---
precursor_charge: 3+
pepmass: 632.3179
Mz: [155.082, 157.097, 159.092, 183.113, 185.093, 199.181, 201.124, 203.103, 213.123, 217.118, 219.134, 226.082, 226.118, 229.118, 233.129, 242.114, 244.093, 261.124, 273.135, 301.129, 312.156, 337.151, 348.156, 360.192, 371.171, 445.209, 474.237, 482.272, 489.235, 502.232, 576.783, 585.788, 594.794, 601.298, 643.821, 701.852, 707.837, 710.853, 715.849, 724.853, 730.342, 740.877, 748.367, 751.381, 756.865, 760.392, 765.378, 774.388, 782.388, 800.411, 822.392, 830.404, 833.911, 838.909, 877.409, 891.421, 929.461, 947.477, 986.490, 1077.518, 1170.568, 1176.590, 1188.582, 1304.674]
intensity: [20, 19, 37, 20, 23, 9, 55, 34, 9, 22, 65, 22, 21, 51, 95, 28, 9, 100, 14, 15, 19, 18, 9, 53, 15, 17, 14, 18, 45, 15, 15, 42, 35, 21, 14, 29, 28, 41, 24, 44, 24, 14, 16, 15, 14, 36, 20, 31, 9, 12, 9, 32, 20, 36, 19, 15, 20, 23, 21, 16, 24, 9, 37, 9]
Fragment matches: 219.134 -> y2 +VT; 244.093 -> b2 +EN; 800.411 -> b6; 947.477 -> b7 +F; 474.237 -> b7(2+); 1188.582 -> b10 +GPS; 594.794 -> b10(2+); 724.853 -> b12(2+) +PY; 774.388 -> b13(2+) +V; 838.909 -> b14(2+) +E; 201.124 -> y2-H2O; 1077.518 -> y10-H2O; 226.082 -> b2-H2O; 482.272 -> b4-H2O; 929.461 -> b7-H2O; 986.490 -> b8-H2O; 1170.568 -> b10-H2O; 585.788 -> b10-H2O(2+); 715.849 -> b12-H2O(2+); 765.378 -> b13-H2O(2+); 242.114 -> int. GPS; 348.156 -> int. SPY; 360.192 -> int. PYV; 445.209 -> int. PSPY; 489.235 -> int. PYVE; 159.092 -> imm(W)
Plausible peptides:
1) ENKKNWFGPSPYVEVT: 0.90
Formula: C88H127N21O26
Monoisotopic mass: 1893.9261 Da
Backbone bonds with an ion: 7 of 15
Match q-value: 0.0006
Source protein: E3 ubiquitin-protein ligase Itchy (Itch, Q8C863)
Residues: 31-46
Species: Mus musculus

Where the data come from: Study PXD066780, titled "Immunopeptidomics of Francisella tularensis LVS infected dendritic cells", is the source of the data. Which protease was used? None; the peptides were measured undigested. What were the spectra measured on? Q Exactive.